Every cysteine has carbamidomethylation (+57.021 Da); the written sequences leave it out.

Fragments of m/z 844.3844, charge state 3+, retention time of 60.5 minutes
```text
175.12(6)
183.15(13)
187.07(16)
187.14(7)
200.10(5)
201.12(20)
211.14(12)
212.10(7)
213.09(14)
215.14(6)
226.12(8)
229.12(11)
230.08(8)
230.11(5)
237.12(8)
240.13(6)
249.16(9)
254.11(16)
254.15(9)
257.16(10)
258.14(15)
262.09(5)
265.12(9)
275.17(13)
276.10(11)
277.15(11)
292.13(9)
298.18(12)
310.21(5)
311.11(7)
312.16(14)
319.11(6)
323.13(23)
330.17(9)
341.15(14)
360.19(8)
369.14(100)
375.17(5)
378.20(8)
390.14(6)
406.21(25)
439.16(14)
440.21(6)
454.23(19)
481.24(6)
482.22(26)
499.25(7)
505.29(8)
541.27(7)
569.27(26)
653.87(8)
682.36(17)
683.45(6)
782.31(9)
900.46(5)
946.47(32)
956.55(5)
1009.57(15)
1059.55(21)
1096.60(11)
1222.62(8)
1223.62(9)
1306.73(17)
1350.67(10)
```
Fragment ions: y2+ +QK 275.17 | y3+ +M 406.21 | y4+ +Y 569.27 | y5+ +L 682.36 | y7+ +TY 946.47 | y8+ +I 1059.55 | y9+ +Y 1222.62 | y10+ +Q 1350.67 | b3+ +(-17.03)-QAA 254.11 | b4+ +D 369.14 | b5+ +L 482.22 | y2-H2O+ 257.16 | y2-NH3+ 258.14 | b8-H2O+ 782.31 | a3+ 226.12 | a4+ 341.15 | a5+ 454.23 | int. AD 187.07 | int. IT-CO 187.14 | int. DL-CO 201.12 | int. TGA-H2O 212.10 | int. IT 215.14 | int. DL 229.12 | int. TGA 230.11 | int. TY-CO 237.12 | int. YI-CO 249.16 | int. CT 262.09 | int. TY 265.12 | int. M(+15.99)Q 276.10 | int. YI 277.15 | int. QY 292.13 | int. YM(+15.99) 311.11 | int. CTG 319.11 | int. YIT-H2O 360.19 | int. LCT 375.17 | int. YIT 378.20 | int. CTGA 390.14 | int. YM(+15.99)Q 439.16 | int. YLY 440.21 | int. YITY 541.27 | y9+ M+1 1223.62
Possible identities:
* (-17.03)-QAADLCTGAYM(+15.99)QYITYLYMQK (99%)
PTMs: cyclisation to pyroglutamate on the N-terminus and oxidation on M11 | Chemical formula: C113H167N25O35S3 | Calculated monoisotopic mass: 2530.1219 Da | Precursor mass error: +3.8 ppm | Share of listed intensity explained: 72% | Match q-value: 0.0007 | Protein match: Aminotransferase, class I (COPRO5265_0556, B5Y814) | Protein positions: 270-290 | Protein's organism: Coprothermobacter proteolyticus | Stretches of unproven order: Q1-A3, C6-M11, T15-Y16, Q20-K21

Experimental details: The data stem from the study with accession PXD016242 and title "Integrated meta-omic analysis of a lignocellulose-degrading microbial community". Sample conditions: organism: SEM1b microbial consortium (Ruminiclostridium thermocellum, Coprothermobacter proteolyticus, Methanothermobacter thermautotrophicus and others); material: cells from culture; medium: spruce cellulose medium; time: 13 h. Digest: trypsin. Peptides were fragmented with HCD and the spectra were recorded on Q Exactive.